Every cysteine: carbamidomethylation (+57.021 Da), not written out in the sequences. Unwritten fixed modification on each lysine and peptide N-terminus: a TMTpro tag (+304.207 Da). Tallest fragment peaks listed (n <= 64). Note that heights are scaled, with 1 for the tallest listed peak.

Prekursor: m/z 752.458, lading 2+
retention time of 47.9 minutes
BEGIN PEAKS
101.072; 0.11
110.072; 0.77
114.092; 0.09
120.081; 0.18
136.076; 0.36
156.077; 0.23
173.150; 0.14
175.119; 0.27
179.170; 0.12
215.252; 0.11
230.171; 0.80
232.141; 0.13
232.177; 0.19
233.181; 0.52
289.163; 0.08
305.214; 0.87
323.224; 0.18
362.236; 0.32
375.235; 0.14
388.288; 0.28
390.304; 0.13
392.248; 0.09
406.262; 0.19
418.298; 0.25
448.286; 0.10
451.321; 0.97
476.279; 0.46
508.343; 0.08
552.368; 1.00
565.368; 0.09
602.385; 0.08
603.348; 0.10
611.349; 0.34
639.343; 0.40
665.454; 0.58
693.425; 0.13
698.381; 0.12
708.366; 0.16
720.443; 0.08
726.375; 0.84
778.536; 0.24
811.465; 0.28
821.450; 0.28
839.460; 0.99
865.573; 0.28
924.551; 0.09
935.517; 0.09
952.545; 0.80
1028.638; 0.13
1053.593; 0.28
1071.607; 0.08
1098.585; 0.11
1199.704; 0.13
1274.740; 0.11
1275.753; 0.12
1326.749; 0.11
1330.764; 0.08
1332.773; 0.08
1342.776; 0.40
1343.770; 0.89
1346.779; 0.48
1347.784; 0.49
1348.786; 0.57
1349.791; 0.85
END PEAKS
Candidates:
* GNYSLITK, very high
Modifications: only the fixed ones
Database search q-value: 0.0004
Order not fixed by the main ion series: none
Fragment annotation:
m/z 451.321: y1
m/z 552.368: y2
m/z 665.454: y3
m/z 778.536: y4
m/z 865.573: y5
m/z 1028.638: y6
m/z 362.236: b1
m/z 476.279: b2
m/z 639.343: b3
m/z 726.375: b4
m/z 839.460: b5
m/z 952.545: b6
m/z 1053.593: b7
m/z 708.366: b4-H2O
m/z 821.450: b5-H2O
m/z 935.517: b6-NH3
m/z 448.286: a2
m/z 611.349: a3
m/z 698.381: a4
m/z 811.465: a5
m/z 924.551: a6
m/z 136.076: imm(Y)
m/z 305.214: tag ion

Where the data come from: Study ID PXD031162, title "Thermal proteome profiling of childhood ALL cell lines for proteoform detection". In terms of species, the sample is from Homo sapiens. Sample details: material: cells; health: childhood B cell precursor acute lymphoblastic leukemia; extract: soluble protein after heat treatment; fraction: 55. Cleaved with trypsin. Instrument used: Q Exactive HF. Fragmentation used: HCD.